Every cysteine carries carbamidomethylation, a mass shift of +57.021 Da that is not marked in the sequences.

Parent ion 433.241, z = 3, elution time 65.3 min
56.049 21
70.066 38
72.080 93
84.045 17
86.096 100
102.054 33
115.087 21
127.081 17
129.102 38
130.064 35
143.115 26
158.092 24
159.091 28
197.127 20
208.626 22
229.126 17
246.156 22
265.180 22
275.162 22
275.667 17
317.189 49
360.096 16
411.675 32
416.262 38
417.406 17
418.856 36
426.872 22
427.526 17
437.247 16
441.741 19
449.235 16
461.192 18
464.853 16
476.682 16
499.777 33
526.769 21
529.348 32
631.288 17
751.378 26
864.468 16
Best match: EKPVWELVAAR
Match confidence: 90%
Modified residues: none
Bonds covered: 4 of 10
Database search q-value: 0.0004
Source protein: dolichyl-phosphooligosaccharide-protein glycotransferase (stt3, I3R4Y8)
Residues: 202-212
Species: Haloferax mediterranei
Observed mass: 1296.701 Da
Residues whose order the peaks leave open: E1-E6, A10-R11
Peak annotations: [(70.066, "imm(P)"), (72.080, "imm(V)"), (84.045, "imm(E-H2O)"), (86.096, "imm(L/I)"), (102.054, "a1+"), (158.092, "y1-NH3+"), (159.091, "imm(W)"), (197.127, "internal-PV"), (229.126, "y2-NH3+"), (246.156, "y2+"), (265.180, "y5++"), (317.189, "y3+"), (416.262, "y4+"), (437.247, "b4-NH3+"), (441.741, "b7++"), (529.348, "y5+"), (751.378, "b6-H2O+"), (864.468, "b7-H2O+")]

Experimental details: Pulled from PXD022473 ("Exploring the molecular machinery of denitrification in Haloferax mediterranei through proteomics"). The sample was obtained from Haloferax mediterranei ATCC 33500. Recorded for this sample: strain: R-4 (ATCC 33500); material: membrane fraction (detergent micelles); genotype: wild type; treatment: anaerobic with 50 mM nitrate (denitrifying); time: 6 days anaerobic incubation; medium: 20% salt water with 0.5% yeast extract; extract: Triton X-100 solubilised membrane proteins; method: reversed-phase peptide LC, positive ESI QTOF, Auto MS/MS. Digestion of the proteins employed trypsin. Peptides were fragmented with CID.